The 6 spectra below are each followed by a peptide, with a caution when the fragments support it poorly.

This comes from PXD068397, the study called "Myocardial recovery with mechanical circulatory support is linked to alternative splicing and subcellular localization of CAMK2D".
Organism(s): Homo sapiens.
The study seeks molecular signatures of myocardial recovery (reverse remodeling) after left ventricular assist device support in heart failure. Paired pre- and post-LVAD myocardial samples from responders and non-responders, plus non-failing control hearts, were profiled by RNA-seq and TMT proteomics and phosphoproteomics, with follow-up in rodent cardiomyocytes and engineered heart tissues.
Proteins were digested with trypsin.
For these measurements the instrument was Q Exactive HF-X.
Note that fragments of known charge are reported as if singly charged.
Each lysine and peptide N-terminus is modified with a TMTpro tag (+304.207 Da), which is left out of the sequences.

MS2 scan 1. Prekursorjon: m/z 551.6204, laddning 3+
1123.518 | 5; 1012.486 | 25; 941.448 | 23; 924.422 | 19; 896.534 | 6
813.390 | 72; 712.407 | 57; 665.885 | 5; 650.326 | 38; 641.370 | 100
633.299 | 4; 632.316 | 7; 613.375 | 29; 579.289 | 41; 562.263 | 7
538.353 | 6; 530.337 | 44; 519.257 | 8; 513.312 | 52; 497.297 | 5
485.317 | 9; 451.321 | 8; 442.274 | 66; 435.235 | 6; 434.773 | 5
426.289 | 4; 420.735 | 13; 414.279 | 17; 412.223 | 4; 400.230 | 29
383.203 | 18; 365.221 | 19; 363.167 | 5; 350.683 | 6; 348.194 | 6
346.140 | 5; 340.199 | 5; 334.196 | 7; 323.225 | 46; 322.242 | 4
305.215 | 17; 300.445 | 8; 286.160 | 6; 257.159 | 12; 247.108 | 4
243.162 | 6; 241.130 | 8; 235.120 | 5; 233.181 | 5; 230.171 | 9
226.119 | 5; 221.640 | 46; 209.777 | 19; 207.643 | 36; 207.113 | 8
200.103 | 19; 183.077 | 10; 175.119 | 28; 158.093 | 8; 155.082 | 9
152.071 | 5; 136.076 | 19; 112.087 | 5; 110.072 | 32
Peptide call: none found

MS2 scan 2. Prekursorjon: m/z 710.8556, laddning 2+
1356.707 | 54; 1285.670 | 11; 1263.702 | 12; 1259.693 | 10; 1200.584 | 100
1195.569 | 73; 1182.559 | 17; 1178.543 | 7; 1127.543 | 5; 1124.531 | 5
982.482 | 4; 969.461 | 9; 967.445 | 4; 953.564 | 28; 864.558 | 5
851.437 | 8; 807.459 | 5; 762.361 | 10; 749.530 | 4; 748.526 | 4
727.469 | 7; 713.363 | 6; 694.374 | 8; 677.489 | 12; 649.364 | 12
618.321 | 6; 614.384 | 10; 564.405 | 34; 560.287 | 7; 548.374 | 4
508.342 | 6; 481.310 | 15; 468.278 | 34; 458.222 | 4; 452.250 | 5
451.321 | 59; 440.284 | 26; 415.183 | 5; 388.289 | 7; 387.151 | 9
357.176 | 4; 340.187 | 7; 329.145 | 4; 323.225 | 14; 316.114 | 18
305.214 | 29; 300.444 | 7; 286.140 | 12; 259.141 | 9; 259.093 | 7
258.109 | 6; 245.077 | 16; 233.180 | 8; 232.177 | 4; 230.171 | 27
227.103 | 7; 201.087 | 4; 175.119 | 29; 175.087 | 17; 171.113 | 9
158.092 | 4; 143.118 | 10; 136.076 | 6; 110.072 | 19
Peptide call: M(ox)FNW(ox)MVTR, doubtful, 25%; or M(ox)FNWM(ox)VTR, doubtful, 10%; or none of these, leaning, 65%
Fragment ions, taking the likeliest candidate: {"y1 +R": 175.119, "y7": 969.461, "b1 +M(ox)": 452.250, "b3 +FN": 713.363, "y1-NH3": 158.092, "y2-NH3": 259.141, "b3-CH4SO": 649.364, "b4-CH4SO": 851.437, "b5-CH4SO": 982.482, "b6-H2O": 1127.543, "cleaved tag": 305.214}

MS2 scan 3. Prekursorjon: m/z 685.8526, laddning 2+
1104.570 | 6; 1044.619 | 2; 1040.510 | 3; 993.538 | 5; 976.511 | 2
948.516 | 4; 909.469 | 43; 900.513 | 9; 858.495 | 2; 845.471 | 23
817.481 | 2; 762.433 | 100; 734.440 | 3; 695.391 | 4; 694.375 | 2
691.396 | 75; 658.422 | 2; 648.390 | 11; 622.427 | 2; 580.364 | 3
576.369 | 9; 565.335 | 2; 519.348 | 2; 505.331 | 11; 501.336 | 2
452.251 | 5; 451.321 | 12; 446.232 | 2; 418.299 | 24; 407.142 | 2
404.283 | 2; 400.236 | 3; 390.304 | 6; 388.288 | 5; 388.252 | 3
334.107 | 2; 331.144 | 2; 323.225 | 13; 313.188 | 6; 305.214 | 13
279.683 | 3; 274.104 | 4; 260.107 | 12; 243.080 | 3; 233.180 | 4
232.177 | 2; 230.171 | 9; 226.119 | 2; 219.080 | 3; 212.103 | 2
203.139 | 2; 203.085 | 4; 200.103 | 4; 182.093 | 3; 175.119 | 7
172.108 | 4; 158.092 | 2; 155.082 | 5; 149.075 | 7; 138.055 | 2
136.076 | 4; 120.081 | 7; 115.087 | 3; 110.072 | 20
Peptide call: ISADAM(ox)MQAL, confident, 98%
Fragment ions: {"y2 +AL": 203.139, "b1 +I": 418.299, "b2 +S": 505.331, "b3 +A": 576.369, "b4 +D": 691.396, "b5 +A": 762.433, "b6 +M(ox)": 909.469, "b7 +M": 1040.510, "y3-H2O": 313.188, "b6-CH4SO": 845.471, "b7-CH4SO": 976.511, "b8-CH4SO": 1104.570, "a1": 390.304, "a5": 734.440, "QA-CO internal": 172.108, "QA internal": 200.103, "AM(ox) internal": 219.080, "MQ internal": 260.107, "SAD internal": 274.104, "MQA internal": 331.144, "DAM(ox) internal": 334.107, "M(ox)MQ internal": 407.142, "cleaved tag": 305.214}

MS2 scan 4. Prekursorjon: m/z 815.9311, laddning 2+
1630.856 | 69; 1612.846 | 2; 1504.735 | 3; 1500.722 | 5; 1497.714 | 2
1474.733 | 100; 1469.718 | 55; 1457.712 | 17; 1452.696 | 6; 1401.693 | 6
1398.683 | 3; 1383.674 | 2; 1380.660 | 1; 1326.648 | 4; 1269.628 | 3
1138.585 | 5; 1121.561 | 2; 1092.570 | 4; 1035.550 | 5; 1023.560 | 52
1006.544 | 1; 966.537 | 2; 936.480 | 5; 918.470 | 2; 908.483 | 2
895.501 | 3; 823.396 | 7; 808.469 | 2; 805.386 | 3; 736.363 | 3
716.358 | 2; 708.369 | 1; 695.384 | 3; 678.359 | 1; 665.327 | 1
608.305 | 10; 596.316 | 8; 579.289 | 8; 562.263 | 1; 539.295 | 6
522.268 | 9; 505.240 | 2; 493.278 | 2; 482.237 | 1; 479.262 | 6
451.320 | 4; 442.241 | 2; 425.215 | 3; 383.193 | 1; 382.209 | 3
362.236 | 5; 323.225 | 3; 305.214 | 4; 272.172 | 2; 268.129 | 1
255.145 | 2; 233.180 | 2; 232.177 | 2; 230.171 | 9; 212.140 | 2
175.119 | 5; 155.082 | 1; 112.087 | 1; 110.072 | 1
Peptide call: GMDGASIVGPP(ox)GPR, leaning, 75%; or none of these, doubtful, 25%
Fragment ions: {"y1 +R": 175.119, "y2 +P": 272.172, "y4 +P(ox)G": 442.241, "y5 +P": 539.295, "y6 +G": 596.316, "y7 +V": 695.384, "y8 +I": 808.469, "y9 +S": 895.501, "y10 +A": 966.537, "y11 +G": 1023.560, "y12 +D": 1138.585, "y13 +M": 1269.628, "b1 +G": 362.236, "b2 +M": 493.278, "b3 +D": 608.305, "b4 +G": 665.327, "b5 +A": 736.363, "b6 +S": 823.396, "b7 +I": 936.480, "b8 +V": 1035.550, "b9 +G": 1092.570, "y2-NH3": 255.145, "y4-NH3": 425.215, "y5-NH3": 522.268, "y6-NH3": 579.289, "y7-NH3": 678.359, "y12-NH3": 1121.561, "b6-H2O": 805.386, "b7-H2O": 918.470, "a5": 708.369, "a7": 908.483, "prec": 1630.856, "GPP(ox) internal": 268.129, "imm. R-NH3": 112.087, "cleaved tag": 305.214}

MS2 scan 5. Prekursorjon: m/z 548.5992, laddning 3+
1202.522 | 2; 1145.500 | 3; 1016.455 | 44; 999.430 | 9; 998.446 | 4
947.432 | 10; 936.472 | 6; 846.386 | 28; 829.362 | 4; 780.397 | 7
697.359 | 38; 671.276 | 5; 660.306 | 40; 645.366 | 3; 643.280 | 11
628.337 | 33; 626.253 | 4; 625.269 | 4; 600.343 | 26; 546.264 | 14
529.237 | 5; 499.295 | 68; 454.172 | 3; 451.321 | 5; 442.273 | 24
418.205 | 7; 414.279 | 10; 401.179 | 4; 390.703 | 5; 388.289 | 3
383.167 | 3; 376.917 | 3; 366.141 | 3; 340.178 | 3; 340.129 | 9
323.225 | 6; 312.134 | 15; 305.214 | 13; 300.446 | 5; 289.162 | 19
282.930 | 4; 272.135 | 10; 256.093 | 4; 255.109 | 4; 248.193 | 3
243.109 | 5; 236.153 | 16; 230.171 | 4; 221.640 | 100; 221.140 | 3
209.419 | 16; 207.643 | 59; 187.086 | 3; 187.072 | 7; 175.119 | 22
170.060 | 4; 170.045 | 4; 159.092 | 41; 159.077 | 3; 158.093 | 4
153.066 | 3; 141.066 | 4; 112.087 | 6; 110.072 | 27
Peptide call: HGES(-h2o)TWNQENR, fairly confident, 90%
Fragment ions: {"y1 +R": 175.119, "y2 +N": 289.162, "y3 +E": 418.205, "y4 +Q": 546.264, "y5 +N": 660.306, "y6 +W": 846.386, "y7 +T": 947.432, "y8 +S(-h2o)": 1016.455, "y9 +E": 1145.500, "y10 +G": 1202.522, "b1 +H": 442.273, "b1²⁺": 221.640, "b2 +G": 499.295, "b3 +E": 628.337, "b4 +S(-h2o)": 697.359, "y1-NH3": 158.093, "y2-NH3": 272.135, "y3-NH3": 401.179, "y4-NH3": 529.237, "y5-NH3": 643.280, "y6-NH3": 829.362, "y8-H2O": 998.446, "y8-NH3": 999.430, "b4-H2O²⁺": 340.178, "b5-H2O": 780.397, "b5-H2O²⁺": 390.703, "a1": 414.279, "a3": 600.343, "GE-CO internal": 159.077, "GE internal": 187.072, "NQ internal": 243.109, "GES(-h2o) internal": 256.093, "imm. H": 110.072, "imm. R-NH3": 112.087, "imm. W": 159.092, "cleaved tag": 305.214}

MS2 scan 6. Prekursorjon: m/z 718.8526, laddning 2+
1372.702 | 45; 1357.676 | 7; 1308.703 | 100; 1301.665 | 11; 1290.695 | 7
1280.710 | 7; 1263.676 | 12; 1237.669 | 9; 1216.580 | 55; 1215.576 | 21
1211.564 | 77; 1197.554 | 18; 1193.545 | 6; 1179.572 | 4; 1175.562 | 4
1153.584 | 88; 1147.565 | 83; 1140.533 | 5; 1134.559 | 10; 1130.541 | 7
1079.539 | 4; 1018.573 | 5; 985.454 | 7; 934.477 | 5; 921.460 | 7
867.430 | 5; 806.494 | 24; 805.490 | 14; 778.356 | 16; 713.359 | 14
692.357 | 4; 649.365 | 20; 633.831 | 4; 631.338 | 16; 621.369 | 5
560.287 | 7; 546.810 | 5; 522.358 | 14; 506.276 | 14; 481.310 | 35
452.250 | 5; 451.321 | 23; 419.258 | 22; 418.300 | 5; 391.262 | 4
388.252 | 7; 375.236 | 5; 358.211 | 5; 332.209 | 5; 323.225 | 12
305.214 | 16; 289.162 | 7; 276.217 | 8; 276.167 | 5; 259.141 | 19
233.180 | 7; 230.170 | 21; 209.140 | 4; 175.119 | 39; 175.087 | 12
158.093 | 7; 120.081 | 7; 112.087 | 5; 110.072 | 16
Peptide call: M(ox)FNW(diox)MVTR, doubtful, 35%; or none of these, leaning, 65%
Fragment ions: {"y1 +R": 175.119, "y2 +T": 276.167, "y3 +V": 375.236, "y4 +M": 506.276, "y7 +FNW(diox)": 985.454, "b1 +M(ox)": 452.250, "b3 +FN": 713.359, "y1-NH3": 158.093, "y2-NH3": 259.141, "y3-NH3": 358.211, "b3-CH4SO": 649.365, "b4-CH4SO": 867.430, "imm. R-NH3": 112.087, "imm. F": 120.081, "cleaved tag": 305.214}